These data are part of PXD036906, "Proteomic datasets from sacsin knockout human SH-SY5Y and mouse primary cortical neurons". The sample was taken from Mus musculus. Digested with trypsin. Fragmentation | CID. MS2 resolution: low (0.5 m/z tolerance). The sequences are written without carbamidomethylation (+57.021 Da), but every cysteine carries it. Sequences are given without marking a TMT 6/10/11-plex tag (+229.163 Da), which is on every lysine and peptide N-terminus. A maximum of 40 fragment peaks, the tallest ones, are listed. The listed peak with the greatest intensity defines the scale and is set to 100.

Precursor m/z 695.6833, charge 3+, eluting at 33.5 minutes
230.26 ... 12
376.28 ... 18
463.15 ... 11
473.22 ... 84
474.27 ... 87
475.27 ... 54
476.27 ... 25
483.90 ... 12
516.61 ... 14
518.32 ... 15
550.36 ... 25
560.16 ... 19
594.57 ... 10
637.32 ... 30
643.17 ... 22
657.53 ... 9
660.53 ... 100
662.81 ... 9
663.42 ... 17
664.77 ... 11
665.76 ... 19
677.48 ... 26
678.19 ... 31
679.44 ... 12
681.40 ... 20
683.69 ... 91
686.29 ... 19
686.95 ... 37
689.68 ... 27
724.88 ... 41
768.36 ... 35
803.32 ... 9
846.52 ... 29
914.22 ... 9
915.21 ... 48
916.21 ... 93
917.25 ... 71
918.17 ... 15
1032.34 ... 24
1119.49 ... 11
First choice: EEQTSEVSSNQSSSK (very likely, 90%)
Chemical formula: C78[13C]8H143N21[15N]2O36 | Calculated mass: 2084.0275 Da | Matched intensity: 33% | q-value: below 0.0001 | Source protein: Trafficking protein particle complex subunit 12 (Trappc12, Q8K2L8) | Organism: Mus musculus | Observed mass: 2084.028 Da
Peak assignments: 376.28 (y1), 463.15 (y2), 483.90 (y7++), 516.61 (b7++), 518.32 (y8-H2O++), 550.36 (y3), 560.16 (b8++), 637.32 (y4), 660.53 (b10++), 689.68 (p-H2O+++), 724.88 (b11++), 768.36 (b12++), 846.52 (b14-H2O++), 1032.34 (b7), 1119.49 (b8)